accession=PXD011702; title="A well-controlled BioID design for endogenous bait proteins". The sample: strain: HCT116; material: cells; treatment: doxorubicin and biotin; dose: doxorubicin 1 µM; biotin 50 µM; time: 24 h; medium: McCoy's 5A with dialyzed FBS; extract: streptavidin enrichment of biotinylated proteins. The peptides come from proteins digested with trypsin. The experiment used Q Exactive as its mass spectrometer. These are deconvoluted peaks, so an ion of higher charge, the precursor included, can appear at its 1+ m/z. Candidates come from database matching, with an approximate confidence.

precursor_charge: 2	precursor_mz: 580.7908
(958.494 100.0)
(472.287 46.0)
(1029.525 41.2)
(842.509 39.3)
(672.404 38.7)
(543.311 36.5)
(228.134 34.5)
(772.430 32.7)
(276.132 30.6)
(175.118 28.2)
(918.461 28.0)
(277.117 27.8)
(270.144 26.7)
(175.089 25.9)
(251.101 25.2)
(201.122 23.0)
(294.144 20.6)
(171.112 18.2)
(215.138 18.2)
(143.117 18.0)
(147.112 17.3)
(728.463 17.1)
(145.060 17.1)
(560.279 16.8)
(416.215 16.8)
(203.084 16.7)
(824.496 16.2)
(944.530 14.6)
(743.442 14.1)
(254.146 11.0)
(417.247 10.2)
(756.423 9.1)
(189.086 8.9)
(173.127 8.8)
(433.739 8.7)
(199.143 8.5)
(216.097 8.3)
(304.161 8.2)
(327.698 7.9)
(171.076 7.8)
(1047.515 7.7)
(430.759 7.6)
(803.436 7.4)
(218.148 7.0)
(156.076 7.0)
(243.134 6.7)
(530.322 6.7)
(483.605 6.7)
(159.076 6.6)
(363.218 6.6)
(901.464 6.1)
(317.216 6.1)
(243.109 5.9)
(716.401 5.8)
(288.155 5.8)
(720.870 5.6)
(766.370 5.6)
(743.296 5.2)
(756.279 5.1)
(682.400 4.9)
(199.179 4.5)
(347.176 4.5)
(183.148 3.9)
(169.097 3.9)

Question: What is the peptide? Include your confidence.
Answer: MAGENQLLER (0.99)

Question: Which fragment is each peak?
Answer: 175.09 a2+ | 175.12 y1+ | 203.08 b2+ | 304.16 y2+ | 417.25 y3+ | 530.32 y4+ | 772.43 y6+ | 901.46 y7+ | 958.49 y8+ | 1029.53 y9+

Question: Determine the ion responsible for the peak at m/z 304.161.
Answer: m/z 304.161 is due to y2+, that is, the last 2 residues (ER), charge 1+.

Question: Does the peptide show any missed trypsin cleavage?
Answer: Zero missed sites.

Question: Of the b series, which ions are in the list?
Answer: b2.